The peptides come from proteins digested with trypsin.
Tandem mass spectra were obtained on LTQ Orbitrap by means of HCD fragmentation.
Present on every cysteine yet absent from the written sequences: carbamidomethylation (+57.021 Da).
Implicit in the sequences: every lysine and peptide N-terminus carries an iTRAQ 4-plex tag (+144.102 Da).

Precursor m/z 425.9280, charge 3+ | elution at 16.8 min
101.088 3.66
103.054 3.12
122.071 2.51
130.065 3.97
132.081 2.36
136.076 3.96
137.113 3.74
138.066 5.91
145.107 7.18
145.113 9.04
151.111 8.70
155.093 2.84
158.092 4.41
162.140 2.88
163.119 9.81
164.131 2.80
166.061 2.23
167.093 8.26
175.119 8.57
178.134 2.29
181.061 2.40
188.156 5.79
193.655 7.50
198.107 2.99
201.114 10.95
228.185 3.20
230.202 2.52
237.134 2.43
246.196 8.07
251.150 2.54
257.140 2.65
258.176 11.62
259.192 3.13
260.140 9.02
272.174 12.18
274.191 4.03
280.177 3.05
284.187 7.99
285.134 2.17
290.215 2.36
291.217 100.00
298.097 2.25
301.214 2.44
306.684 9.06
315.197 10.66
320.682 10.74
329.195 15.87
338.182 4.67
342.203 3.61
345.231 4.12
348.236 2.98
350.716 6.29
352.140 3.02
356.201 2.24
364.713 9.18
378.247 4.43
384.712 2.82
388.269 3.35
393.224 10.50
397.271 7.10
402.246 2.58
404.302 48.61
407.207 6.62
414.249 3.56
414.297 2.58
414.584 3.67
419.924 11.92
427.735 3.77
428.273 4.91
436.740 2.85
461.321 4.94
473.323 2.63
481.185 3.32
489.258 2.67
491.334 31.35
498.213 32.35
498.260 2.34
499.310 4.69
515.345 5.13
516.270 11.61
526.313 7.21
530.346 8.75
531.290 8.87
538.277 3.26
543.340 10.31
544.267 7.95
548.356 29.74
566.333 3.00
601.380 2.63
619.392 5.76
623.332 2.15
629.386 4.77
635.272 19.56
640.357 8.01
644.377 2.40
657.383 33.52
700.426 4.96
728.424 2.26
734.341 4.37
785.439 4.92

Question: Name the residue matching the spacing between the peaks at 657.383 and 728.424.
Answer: The two peaks differ by 71.041; this matches alanine (A), residue mass 71.037.

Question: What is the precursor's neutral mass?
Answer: Applying (m/z − 1.00728) × 3 yields 1274.762 Da.

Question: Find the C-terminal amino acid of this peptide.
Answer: That is lysine (K).

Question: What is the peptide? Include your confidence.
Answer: RLENAGSLK (confidence 0.99)

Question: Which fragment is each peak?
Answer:
y1 291.217
y2 404.302
y3 491.334
y4 548.356
y5 619.392
b1 301.214
b1++ 151.111
b2 414.297
b3 543.340
b3++ 272.174
b4 657.383
b4++ 329.195
b5 728.424
b5++ 364.713
b6 785.439
b6++ 393.224
b7++ 436.740
y1-NH3 274.191
y3-H2O 473.323
y4-H2O 530.346
y5-H2O 601.380
b2-NH3 397.271
b3-NH3 526.313
b4-NH3 640.357
b4-NH3++ 320.682
b5-NH3++ 356.201
b6-NH3++ 384.712
b7-H2O++ 427.735
a3 515.345
a4 629.386
a5 700.426
prec-H2O+++ 419.924

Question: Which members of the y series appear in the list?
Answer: y1, y2, y3, y4 and y5.

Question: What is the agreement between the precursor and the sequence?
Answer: The theoretical value, m/z 425.9256, yields a relative error of +5.6 ppm.

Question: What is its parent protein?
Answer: Myosin light chain kinase, smooth muscle (MYLK, Q15746), residues 1611 to 1619.